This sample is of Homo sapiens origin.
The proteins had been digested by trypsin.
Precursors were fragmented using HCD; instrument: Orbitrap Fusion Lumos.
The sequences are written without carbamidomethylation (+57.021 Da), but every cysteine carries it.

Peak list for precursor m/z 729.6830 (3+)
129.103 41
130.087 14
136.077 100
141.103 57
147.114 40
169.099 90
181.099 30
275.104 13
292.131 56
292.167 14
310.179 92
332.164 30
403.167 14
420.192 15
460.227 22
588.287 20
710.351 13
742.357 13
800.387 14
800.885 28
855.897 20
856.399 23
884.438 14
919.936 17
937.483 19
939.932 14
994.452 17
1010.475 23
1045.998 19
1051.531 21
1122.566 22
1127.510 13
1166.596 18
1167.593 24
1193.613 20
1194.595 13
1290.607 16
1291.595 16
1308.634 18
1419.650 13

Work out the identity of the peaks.
147.11 is y1 | 310.18 is y2 | 710.35 is y5 | 937.48 is y7 | 1051.53 is y8 | 1122.57 is y9 | 1193.61 is y10 | 1308.63 is y11 | 800.39 is y13++ | 169.10 is b2 | 332.16 is b3 | 460.23 is b4 | 588.29 is b5 | 129.10 is y1-H2O | 130.09 is y1-NH3 | 292.17 is y2-H2O | 1290.61 is y11-H2O | 1291.60 is y11-NH3 | 1419.65 is y12-NH3 | 855.90 is y14-NH3++ | 919.94 is y15-NH3++ | 141.10 is a2 | 292.13 is internal YQ | 420.19 is internal YQQ | 136.08 is Y immonium | 856.40 is y14-NH3++ isotope

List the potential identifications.
PAYQQYQDAANNLREDYK
P(correct): 99%

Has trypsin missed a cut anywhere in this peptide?
1 left uncut: after R14.

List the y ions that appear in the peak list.
y1, y2, y5, y7, y8, y9, y10, y11 and y13.

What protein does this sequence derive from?
Protein disulfide-isomerase A4 (PDIA4, P13667), residues 318 to 335.

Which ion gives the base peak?
Ion Y immonium is the peak at m/z 136.077: the immonium ion of tyrosine.